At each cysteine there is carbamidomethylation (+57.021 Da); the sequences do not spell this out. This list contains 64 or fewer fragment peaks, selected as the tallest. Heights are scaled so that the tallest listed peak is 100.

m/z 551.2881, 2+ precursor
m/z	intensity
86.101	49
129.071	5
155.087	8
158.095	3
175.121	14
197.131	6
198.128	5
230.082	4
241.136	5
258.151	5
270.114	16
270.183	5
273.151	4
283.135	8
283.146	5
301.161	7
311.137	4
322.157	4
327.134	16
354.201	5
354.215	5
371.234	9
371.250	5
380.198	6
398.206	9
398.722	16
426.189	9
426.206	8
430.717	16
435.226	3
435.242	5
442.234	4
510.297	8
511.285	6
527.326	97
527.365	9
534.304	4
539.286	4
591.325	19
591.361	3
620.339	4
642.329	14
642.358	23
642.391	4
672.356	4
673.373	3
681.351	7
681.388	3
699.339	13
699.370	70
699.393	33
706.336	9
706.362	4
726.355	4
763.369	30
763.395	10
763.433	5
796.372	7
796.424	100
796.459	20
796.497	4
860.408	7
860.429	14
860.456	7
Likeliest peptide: GALPGDGVLM[Oxidation]R
Est. probability: 90%
Modifications: oxidation on M10
Chemical formula: C46H80N14O15S
Cleavages seen: 8 of 10
Residues the ladder does not order: G1-L3
Peak assignments: y5-CH4SO = 527.33, y7 = 763.37, y6-CH4SO = 642.36, y5 = 591.33, y8(2+) = 430.72, y1 = 175.12, y8 = 860.43, y3 = 435.24, y2 = 322.16, y6 = 706.36, y4 = 534.30, y1-NH3 = 158.10

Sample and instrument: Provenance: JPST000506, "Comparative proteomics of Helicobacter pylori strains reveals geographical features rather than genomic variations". Recorded for this sample: organism: Helicobacter pylori. Peptides were produced with trypsin as the protease.